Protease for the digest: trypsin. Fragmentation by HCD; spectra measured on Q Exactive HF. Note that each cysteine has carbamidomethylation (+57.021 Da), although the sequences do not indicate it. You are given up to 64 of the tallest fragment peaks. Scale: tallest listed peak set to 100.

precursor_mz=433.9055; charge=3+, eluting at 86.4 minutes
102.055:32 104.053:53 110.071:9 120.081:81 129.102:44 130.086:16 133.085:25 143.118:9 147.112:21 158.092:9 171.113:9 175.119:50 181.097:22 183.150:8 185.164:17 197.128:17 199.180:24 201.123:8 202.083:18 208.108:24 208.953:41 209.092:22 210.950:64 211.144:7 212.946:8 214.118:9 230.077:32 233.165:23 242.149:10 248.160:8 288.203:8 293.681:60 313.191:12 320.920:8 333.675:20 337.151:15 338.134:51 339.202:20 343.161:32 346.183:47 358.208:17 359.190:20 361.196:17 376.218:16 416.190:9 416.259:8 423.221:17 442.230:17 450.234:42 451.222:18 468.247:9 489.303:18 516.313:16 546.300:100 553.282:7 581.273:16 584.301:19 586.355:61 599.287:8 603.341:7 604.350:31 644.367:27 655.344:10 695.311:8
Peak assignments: 158.092 y(1)-NH3, 175.119 y(1), 202.083 a(2), 208.108 y(4)-H2O++, 214.118 int AAA, 230.077 b(2), 242.149 int VAA, 343.161 b(3), 346.183 y(3), 416.190 y(4)-NH3, 442.230 b(4), 546.300 y(5), 584.301 b(6), 655.344 b(7)
Possible sequences: {"NDIVAAAVLSGNR": 0.99}
Modifications: none | Formula: C54H94N18O19 | Precursor error: +0.3 ppm | Matched intensity: 25% | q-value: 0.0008 | Measured neutral mass: 1298.695 Da